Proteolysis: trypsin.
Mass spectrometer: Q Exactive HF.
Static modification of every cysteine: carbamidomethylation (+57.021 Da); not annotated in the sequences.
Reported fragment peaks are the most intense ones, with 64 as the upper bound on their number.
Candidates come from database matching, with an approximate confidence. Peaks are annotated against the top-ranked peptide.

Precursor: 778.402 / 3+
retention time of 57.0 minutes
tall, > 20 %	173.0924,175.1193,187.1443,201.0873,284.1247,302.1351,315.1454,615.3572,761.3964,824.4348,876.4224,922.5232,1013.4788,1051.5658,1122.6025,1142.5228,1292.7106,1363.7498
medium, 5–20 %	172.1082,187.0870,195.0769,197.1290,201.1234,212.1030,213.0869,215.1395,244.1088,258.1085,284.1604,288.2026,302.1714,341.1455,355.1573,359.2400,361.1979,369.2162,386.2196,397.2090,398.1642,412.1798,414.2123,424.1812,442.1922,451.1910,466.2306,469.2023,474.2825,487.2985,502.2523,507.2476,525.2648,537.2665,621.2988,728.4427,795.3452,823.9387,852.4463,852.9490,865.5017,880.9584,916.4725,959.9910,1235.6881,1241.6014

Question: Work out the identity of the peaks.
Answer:
mz,ion
175.1193,y1 +R
288.2026,y2 +L
359.2400,y3 +A
487.2985,y4 +Q
615.3572,y5 +Q
728.4427,y6 +L
865.5017,y7 +H
922.5232,y8 +G
1051.5658,y9 +E
1122.6025,y10 +A
1235.6881,y11 +I
1292.7106,y12 +G
1363.7498,y13 +A
823.9387,y16^2 +PGE
852.4463,y17^2 +G
880.9584,y18^2 +G
916.4725,y19^2 +A
959.9910,y20^2 +S
201.0873,b2 +AE
302.1351,b3 +T
502.2523,b5 +LS
284.1247,b3-H2O
397.2090,b4-H2O
173.0924,a2
187.1443,TL-CO internal
197.1290,TL-H2O internal
201.1234,LS internal
212.1030,GGP internal
215.1395,TL internal
258.1085,GEA internal
284.1604,TLS-H2O internal
302.1714,TLS internal
341.1455,GPGE internal
525.2648,PGEAGI internal
824.4348,y16^2 iso1
852.9490,y17^2 iso1

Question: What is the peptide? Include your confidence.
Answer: AETLSAGGPGEAGIAEGHLQQALR
Probability: 99%

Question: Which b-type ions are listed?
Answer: b2, b3 and b5.

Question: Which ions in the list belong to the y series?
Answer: y1, y2, y3, y4, y5, y6, y7, y8, y9, y10, y11, y12, y13, y16, y17, y18, y19 and y20.

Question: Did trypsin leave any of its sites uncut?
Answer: There are none.